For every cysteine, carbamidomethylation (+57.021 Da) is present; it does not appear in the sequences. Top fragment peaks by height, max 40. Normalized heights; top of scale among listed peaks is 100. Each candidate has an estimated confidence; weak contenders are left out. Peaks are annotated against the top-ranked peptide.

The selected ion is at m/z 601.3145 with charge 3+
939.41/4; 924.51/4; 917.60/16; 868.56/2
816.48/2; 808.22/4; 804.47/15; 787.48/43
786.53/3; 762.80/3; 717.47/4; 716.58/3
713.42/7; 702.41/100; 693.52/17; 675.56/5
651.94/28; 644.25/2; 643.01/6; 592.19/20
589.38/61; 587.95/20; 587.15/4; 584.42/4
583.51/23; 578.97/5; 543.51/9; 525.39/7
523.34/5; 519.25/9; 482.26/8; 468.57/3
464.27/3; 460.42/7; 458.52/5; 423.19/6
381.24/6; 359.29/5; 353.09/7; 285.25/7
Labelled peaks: y3 359.29, b4-H2O 381.24, y4 460.42, b5-H2O 482.26, y9++ 523.34, b10++ 543.51, y10++ 587.95, y11++ 651.94, y12-H2O++ 693.52, y12++ 702.41, y6 717.47, y14++ 787.48
Rank 1: EVGLTQEEAKEQTALR [0.99]
Modified residues: none; Formula: C75H128N22O29; Matched intensity: 51%; Backbone bonds with an ion: 8 of 15; Protein: UPF0291 protein SAV1341 (SAV1341, P60074); Protein positions: 20-35; Taxon: Staphylococcus aureus; Precursor neutral mass: 1800.922 Da

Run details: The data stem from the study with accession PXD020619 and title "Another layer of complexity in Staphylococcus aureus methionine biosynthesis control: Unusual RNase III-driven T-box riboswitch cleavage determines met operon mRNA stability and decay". The sample derives from Staphylococcus aureus subsp. aureus str. Newman. Recorded for this sample: strain: Newman; material: cells; medium: chemically defined medium without methionine; treatment: methionine addition after methionine deprivation; dose: 10 mM methionine. The digest was prepared with trypsin. The fragment scans are low resolution (about ±0.5 m/z).